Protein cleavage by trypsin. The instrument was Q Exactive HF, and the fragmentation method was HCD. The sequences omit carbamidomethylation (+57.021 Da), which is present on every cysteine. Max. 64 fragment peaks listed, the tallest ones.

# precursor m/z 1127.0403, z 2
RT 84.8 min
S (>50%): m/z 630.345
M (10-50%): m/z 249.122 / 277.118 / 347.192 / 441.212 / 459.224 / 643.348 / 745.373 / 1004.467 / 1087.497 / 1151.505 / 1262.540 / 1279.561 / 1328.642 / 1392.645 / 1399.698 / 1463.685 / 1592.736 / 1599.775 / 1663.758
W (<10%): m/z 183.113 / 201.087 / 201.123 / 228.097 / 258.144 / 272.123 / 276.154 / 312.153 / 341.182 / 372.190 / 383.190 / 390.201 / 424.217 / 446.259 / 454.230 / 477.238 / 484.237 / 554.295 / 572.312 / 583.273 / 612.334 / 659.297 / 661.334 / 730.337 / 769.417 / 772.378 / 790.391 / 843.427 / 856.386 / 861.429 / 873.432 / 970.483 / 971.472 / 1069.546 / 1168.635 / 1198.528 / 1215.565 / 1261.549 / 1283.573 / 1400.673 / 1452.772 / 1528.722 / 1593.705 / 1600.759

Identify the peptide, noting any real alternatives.
  EFLSIAEALQM(+15.99)MQDPSVAEK - 0.95

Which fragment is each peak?
183.11 (internal LS-H2O), 201.09 (internal AE), 201.12 (internal LS), 249.12 (a2), 258.14 (y2-H2O), 272.12 (internal AEA), 276.15 (y2), 277.12 (b2), 347.19 (y3), 372.19 (b3-H2O), 390.20 (b3), 446.26 (y4), 459.22 (b4-H2O), 477.24 (b4), 484.24 (internal PSVAE), 572.31 (b5-H2O), 612.33 (y6-H2O), 630.35 (y6), 643.35 (b6-H2O), 745.37 (y7), 772.38 (b7-H2O), 790.39 (b7), 843.43 (b8-H2O), 861.43 (b8), 873.43 (y8), 1004.47 (y9), 1151.51 (y10), 1215.57 (y11-CH4SO), 1261.55 (y11-H2O), 1262.54 (y11-NH3), 1279.56 (y11), 1328.64 (y12-CH4SO), 1392.65 (y12), 1463.69 (y13), 1528.72 (y14-CH4SO), 1592.74 (y14), 1663.76 (y15)

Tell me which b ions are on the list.
b2, b3, b4, b7 and b8.

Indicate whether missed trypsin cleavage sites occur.
Count: 0.